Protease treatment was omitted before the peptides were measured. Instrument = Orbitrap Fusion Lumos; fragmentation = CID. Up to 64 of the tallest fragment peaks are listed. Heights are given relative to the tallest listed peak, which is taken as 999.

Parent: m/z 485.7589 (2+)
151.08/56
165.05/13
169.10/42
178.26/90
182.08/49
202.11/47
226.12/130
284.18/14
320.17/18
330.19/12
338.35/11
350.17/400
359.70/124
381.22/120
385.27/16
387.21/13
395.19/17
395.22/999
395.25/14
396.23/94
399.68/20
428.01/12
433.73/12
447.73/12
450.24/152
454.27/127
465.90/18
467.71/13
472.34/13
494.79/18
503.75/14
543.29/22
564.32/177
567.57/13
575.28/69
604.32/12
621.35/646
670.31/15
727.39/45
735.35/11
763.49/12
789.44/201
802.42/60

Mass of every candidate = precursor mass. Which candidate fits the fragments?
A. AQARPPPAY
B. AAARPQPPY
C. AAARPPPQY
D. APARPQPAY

Best fit: D

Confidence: 0.99
Fragment annotation: 169.10 b2+, 182.08 y1+, 226.12 int(PQ), 350.17 y3+, 359.70 b7++, 395.22 b8++, 396.23 b4+, 450.24 y8++, 575.28 y5+, 604.32 b6-NH3+, 621.35 b6+, 789.44 b8+, 802.42 y7+